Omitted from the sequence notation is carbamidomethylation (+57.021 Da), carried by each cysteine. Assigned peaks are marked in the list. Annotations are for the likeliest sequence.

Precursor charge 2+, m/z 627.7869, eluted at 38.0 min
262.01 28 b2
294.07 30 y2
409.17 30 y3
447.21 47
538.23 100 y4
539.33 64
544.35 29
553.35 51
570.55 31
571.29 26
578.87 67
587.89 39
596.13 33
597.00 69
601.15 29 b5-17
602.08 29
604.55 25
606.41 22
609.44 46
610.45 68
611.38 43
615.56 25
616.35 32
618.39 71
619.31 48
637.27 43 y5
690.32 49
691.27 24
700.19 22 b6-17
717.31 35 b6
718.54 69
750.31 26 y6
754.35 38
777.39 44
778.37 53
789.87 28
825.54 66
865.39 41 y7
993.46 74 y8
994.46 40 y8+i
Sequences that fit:
  NM(ox)QDLVEDFK	90%
PTMs: oxidation on M2; Theoretical neutral mass: 1253.5598 Da; Precursor error: -0.4 ppm; Explained intensity: 29%; Observed mass: 1253.559 Da; Stretches of unproven order: N1-M2, F9-K10

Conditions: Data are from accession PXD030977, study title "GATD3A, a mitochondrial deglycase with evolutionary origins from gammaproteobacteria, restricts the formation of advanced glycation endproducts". Sample: Mus musculus. Recorded for this sample: strain: C57BL/6J; material: heart left ventricle mitochondria; genotype: Gatd3a FLAG knock-in (homozygous); extract: anti-FLAG co-immunoprecipitation of GATD3A. The protease here was trypsin. Fragment spectra were generated by CID and measured on Orbitrap Fusion Lumos. MS2 resolution: low (0.5 m/z tolerance).